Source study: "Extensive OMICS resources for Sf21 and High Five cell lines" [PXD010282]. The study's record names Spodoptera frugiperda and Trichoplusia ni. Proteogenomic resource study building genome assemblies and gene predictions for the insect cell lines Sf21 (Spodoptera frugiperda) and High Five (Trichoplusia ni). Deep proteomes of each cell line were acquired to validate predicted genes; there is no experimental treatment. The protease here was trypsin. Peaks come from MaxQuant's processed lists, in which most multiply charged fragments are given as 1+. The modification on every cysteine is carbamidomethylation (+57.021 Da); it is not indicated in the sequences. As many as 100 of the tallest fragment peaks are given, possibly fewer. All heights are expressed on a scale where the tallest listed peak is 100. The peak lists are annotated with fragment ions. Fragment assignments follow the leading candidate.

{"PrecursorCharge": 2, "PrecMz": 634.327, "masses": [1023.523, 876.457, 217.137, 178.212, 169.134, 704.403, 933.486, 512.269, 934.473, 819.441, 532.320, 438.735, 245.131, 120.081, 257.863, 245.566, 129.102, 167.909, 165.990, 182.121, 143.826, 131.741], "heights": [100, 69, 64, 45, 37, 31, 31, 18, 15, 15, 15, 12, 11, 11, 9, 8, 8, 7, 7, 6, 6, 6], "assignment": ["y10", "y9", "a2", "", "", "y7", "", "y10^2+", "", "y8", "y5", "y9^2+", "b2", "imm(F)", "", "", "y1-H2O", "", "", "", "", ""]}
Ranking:
1. LMFGDTAATGRK [strong]
Chemical formula: C54H90N16O17S
Protein's organism: Trichoplusia ni
Measured neutral mass: 1266.639 Da
Residues whose order the peaks leave open: L1-M2, T6-A7, A8-K12